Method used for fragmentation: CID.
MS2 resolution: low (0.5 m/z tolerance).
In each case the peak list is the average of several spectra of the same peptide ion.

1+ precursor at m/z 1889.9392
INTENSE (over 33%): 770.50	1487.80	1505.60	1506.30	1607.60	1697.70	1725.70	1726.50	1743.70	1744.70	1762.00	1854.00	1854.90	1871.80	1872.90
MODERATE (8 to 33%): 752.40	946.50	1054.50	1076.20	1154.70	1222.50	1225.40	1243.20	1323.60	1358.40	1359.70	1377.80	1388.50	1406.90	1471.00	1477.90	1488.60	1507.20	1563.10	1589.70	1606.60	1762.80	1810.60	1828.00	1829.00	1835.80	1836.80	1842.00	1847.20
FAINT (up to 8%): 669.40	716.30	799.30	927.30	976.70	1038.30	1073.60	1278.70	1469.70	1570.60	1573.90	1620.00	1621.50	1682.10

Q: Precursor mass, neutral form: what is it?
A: In daltons, 1888.932, from (m/z − 1.00728) × 1.

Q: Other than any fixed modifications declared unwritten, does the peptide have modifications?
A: Negative.

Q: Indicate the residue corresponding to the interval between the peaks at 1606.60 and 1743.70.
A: Taking the difference yields 137.10, in agreement with histidine (H), residue mass 137.06.

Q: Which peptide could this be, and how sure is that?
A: {"LGVDVYAVSTDTHFTHK": "98%"}

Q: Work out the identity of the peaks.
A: 770.50 y6+, 1358.40 b13+, 1606.60 b15+, 1743.70 b16+, 752.40 y6-H2O+, 1225.40 y11-H2O+, 1388.50 y12-H2O+, 799.30 b8-H2O+, 1725.70 b16-H2O+, 1487.80 b14-H2O+ or y13-H2O+, 1505.60 y13+ or b14+, 1871.80 p-H2O+, 1726.50 b16-H2O+ iso1, 1744.70 b16+ iso1

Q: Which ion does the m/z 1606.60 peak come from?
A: Peak m/z 1606.60 -> b15+: the first 15 residues (LGVDVYAVSTDTHFT), charge 1+.

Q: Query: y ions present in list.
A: y6.

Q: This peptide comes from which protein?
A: Alkyl hydroperoxide reductase C (ahpC, P0AE08), residues 64 to 80.